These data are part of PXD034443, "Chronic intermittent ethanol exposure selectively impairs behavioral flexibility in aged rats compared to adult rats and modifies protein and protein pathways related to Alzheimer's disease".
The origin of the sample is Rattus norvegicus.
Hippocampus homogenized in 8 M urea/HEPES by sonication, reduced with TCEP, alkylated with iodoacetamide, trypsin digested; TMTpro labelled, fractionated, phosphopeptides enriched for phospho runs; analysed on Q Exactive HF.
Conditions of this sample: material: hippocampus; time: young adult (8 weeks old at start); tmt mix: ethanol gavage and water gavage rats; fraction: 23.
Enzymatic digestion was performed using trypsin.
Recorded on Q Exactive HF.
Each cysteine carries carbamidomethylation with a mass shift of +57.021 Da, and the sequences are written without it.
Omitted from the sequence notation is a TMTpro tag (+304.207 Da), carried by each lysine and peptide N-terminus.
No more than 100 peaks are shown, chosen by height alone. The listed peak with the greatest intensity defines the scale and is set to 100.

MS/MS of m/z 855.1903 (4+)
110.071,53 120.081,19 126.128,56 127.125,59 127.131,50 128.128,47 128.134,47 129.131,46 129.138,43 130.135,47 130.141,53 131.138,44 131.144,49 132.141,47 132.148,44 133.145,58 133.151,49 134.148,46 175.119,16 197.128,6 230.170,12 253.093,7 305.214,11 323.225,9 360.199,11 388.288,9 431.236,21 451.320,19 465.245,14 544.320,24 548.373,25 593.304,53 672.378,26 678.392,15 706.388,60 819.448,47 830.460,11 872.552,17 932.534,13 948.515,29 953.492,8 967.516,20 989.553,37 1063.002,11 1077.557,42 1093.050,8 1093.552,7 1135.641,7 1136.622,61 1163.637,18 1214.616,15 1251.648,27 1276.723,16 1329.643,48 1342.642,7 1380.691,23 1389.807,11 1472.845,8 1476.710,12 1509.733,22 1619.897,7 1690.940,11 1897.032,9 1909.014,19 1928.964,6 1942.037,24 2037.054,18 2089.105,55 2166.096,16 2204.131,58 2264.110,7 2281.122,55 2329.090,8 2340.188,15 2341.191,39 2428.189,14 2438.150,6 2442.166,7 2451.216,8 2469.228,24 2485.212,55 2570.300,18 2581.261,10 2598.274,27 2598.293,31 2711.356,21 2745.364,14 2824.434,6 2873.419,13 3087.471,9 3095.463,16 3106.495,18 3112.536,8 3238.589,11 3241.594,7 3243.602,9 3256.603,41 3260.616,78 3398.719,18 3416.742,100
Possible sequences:
- CQILEEHDFKEEDFGLFQLAGQR	99%
PTMs: only the fixed ones
Calculated mass: 3416.7320 Da
Precursor mass error: +0.0 ppm
Share of listed intensity explained: 65%
Cleavages seen: 20 of 22
Precursor neutral mass: 3416.732 Da
Order not shown by the fragments: L4-E5, G21-Q22
Fragment assignments: 110.071 is H immonium; 120.081 is F immonium; 126.128 is reporter ion; 127.125 is reporter ion; 127.131 is reporter ion; 128.128 is reporter ion; 128.134 is reporter ion; 129.131 is reporter ion; 129.138 is reporter ion; 130.135 is reporter ion; 130.141 is reporter ion; 131.138 is reporter ion; 131.144 is reporter ion; 132.141 is reporter ion; 132.148 is reporter ion; 133.145 is reporter ion; 133.151 is reporter ion; 134.148 is reporter ion; 175.119 is y1; 253.093 is int(HD); 305.214 is intact tag; 360.199 is y3; 431.236 is y4; 465.245 is b1; 544.320 is y5; 593.304 is b2; 672.378 is y6; 678.392 is a3; 706.388 is b3; 819.448 is y7; 932.534 is y8; 948.515 is b5; 989.553 is y9; 1077.557 is b6; 1136.622 is y10; 1214.616 is b7; 1251.648 is y11; 1329.643 is b8; 1380.691 is y12; 1476.710 is b9; 1509.733 is y13; 1909.014 is b10; 1942.037 is y14; 2089.105 is y15; 2204.131 is y16; 2264.110 is b13-H2O; 2341.191 is y17; 3243.602 is b22